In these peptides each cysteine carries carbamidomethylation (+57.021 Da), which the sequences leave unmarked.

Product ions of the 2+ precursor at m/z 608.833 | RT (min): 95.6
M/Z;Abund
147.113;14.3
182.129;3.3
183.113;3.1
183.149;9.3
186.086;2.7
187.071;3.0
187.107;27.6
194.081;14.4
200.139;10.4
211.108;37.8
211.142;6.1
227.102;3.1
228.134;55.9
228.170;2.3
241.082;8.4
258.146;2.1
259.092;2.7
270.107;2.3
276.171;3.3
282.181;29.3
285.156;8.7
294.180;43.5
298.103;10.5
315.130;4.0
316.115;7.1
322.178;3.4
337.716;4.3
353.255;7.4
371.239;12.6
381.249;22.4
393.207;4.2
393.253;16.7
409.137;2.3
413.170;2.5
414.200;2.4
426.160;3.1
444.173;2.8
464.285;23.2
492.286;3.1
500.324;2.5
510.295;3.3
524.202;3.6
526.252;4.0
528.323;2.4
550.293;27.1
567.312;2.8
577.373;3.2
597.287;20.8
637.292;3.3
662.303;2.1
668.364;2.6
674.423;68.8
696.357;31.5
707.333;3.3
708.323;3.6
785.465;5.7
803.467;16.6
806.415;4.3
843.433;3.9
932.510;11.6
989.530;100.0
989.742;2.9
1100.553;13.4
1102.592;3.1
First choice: VQGEEPLAVFK
How sure: confident, 99%
Chemical formula: C56H89N13O17
Calculated monoisotopic mass: 1215.6499 Da
Intensity explained: 75%
Bonds covered: 9 of 10
Protein: Small ribosomal subunit protein uS7 (rpsG, Q6MJ12)
Position in protein: 54-64
Neutral mass: 1215.651 Da
Fragment matches: 147.113 y1 | 294.180 y2 | 393.253 y3 | 464.285 y4 | 577.373 y5 | 674.423 y6 | 337.716 y6++ | 803.467 y7 | 932.510 y8 | 989.530 y9 | 228.134 b2 | 285.156 b3 | 414.200 b4 | 276.171 y2-H2O | 1100.553 y10-NH3 | 550.293 y10-H2O++ | 211.108 b2-NH3 | 200.139 a2 | 183.149 PL-CO internal | 186.086 QG internal | 187.071 GE internal | 211.142 PL internal | 227.102 EP internal | 241.082 EE-H2O internal | 259.092 EE internal | 282.181 PLA internal | 298.103 GEE-H2O internal | 315.130 QGE internal | 316.115 GEE internal | 381.249 PLAV internal | 413.170 GEEP internal | 444.173 QGEE internal | 528.323 PLAVF internal

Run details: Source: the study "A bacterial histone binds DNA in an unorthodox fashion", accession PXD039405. The study tests whether the histone-fold protein Bd0055 is an abundant chromatin component in the predatory bacterium Bdellovibrio bacteriovorus. Label-free proteomics was done on whole cell extracts of attack-phase cells and on sucrose-gradient fractions (soluble top fraction versus nucleoid fraction) to measure protein abundance and nucleoid enrichment. This deposit holds whole cell extract runs and top-fraction runs, each in duplicate. Conditions of this sample: organism: Bdellovibrio bacteriovorus; material: cells; extract: whole cell extract; method: Q Exactive, HCD, 120 min gradient. The peptides come from proteins digested with trypsin. Fragmentation by HCD.